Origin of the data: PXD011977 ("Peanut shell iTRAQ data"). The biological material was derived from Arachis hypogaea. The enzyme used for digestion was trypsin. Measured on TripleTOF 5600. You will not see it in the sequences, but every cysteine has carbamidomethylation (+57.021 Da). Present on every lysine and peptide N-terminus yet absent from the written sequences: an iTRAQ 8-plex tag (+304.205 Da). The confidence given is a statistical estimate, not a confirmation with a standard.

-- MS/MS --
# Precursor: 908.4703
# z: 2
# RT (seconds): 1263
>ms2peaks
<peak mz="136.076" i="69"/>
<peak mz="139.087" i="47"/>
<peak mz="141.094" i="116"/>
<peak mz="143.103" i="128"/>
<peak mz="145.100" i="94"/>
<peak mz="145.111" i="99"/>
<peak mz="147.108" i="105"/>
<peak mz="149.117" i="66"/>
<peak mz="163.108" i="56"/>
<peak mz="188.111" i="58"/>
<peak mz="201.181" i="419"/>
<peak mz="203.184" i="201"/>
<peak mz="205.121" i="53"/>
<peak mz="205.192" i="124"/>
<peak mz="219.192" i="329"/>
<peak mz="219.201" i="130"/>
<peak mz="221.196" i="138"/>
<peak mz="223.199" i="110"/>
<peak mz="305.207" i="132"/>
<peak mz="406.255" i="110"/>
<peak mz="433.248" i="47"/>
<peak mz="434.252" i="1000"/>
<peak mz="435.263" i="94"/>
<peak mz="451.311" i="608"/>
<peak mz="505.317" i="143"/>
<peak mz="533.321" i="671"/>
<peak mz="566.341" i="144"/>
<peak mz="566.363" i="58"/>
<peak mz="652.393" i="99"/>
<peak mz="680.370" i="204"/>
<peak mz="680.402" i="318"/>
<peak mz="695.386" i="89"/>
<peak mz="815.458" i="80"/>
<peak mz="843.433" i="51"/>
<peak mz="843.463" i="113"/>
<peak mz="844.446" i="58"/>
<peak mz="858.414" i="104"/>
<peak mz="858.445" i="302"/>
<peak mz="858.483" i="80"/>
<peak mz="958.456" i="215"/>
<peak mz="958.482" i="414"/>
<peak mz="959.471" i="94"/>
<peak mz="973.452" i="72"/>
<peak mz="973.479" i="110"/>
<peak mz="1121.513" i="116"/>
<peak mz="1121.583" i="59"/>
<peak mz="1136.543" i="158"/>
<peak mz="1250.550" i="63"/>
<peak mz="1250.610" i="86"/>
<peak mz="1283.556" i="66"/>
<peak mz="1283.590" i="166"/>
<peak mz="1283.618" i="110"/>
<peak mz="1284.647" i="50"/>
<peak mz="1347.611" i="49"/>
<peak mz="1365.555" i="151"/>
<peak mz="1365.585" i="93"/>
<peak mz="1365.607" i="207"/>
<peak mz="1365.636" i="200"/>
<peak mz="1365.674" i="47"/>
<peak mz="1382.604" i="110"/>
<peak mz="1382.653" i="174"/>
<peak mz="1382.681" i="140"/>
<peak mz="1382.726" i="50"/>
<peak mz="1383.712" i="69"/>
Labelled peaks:
- y_1, 451.311
- y_2, 566.341
- y_3, 695.386
- y_4, 858.445
- y_5, 973.479
- y_6, 1136.543
- y_7, 1283.618
- y_8, 1382.681
- b_1, 434.252
- b_2, 533.321
- b_3, 680.402
- b_4, 843.463
- b_5, 958.482
- b_7, 1250.610
- b_8, 1365.607
- y_8-NH3, 1365.636
- b_8-H2O, 1347.611
- a_1, 406.255
- a_3, 652.393
- a_4, 815.458
- Imm-Y, 136.076
Peptide call: EVFYDYEDK, 99%
Molecular formula: C70[13C]14H122N16[15N]2O26 | Calculated monoisotopic mass: 1814.9188 Da | Explained intensity: 51% | Bond coverage: 8 of 8 | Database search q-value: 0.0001 | Measured neutral mass: 1814.926 Da